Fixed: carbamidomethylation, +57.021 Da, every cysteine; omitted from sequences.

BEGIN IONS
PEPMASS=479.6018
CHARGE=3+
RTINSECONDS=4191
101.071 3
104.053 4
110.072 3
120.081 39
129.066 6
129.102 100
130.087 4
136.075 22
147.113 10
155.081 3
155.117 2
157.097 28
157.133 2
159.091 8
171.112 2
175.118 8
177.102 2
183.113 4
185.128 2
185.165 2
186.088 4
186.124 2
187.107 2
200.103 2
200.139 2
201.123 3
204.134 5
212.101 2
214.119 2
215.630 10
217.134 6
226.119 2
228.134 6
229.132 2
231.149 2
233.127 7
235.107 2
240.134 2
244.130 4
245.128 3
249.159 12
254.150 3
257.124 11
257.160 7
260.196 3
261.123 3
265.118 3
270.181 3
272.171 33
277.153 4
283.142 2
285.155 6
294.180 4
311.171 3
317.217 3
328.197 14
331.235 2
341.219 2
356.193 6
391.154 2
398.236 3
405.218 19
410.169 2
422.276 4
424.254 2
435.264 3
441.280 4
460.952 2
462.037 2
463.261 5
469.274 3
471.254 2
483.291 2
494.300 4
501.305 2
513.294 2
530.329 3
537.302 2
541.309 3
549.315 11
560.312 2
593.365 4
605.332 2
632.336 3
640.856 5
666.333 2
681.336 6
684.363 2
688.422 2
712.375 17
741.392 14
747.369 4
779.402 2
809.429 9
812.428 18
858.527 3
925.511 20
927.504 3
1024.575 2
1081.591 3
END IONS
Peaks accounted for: y1 = 147.113, y2 = 294.180, y3 = 422.276, y4 = 537.302, y5 = 684.363, y6 = 741.392, y7 = 812.428, y8 = 925.511, y8(2+) = 463.261, y9 = 1024.575, y10 = 1081.591, y10(2+) = 541.309, y12(2+) = 605.332, y13(2+) = 640.856, b2 = 157.097, b3 = 228.134, b4 = 285.155, b5 = 356.193, y1-NH3 = 130.087, y2-NH3 = 277.153, y13-NH3(2+) = 632.336, a2 = 129.102, a3 = 200.139, a4 = 257.160, a5 = 328.197, internal AG-CO = 101.071, internal AG = 129.066, internal LA-CO = 157.133, internal VA = 171.112, internal LA = 185.128, internal GAG = 186.088, internal AGA = 200.103, internal DK = 244.130, internal AGAG = 257.124, internal GVL = 270.181, internal AGVL = 341.219, immonium F = 120.081
Plausible peptides:
  GVAGAGVLAGFDKFK (99%)
Formula: C67H105N17O18 | Explained intensity: 55% | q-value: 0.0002 | Precursor neutral mass: 1435.784 Da

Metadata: Proteins were proteolysed with trypsin. How were the spectra acquired? On Q Exactive HF-X, using HCD.